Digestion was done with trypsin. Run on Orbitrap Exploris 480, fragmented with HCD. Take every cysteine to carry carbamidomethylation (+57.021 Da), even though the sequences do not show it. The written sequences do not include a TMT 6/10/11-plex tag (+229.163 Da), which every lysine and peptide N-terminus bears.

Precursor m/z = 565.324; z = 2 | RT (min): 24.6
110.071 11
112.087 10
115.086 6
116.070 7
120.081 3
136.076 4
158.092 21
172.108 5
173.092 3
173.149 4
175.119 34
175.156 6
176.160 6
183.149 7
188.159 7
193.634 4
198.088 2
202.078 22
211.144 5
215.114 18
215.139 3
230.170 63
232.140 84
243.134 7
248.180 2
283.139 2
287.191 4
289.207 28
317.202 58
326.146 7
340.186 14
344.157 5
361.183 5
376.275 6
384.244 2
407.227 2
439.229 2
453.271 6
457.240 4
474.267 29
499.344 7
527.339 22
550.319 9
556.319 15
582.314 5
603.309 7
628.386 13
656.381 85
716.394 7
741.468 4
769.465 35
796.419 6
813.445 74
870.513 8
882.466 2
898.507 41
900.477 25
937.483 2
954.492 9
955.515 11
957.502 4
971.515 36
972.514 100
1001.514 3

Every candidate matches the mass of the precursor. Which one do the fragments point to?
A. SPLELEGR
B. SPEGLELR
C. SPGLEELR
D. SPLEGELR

Answer: A
How many b and y ions match? 13 for A, 6 for B, 6 for C and 10 for D.

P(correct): 99%
Peak labels: 112.087 = imm(R-17) | 158.092 = y1-17 | 175.119 = y1 | 183.149 = internal-PL-28 | 211.144 = internal-PL | 215.114 = y2-17 | 215.139 = internal-LE-28 | 230.170 = cleaved tag | 232.140 = y2 | 243.134 = internal-LE | 289.207 = a1 | 317.202 = b1 | 340.186 = internal-PLE | 344.157 = y3-17 | 361.183 = y3 | 407.227 = y7(2+) | 453.271 = internal-PLEL | 457.240 = y4-17 | 474.267 = y4 | 499.344 = a3 | 527.339 = b3 | 556.319 = p-18(2+) | 582.314 = internal-PLELE | 603.309 = y5 | 628.386 = a4 | 656.381 = b4 | 716.394 = y6 | 741.468 = a5 | 769.465 = b5 | 796.419 = y7-17 | 813.445 = y7 | 870.513 = a6 | 898.507 = b6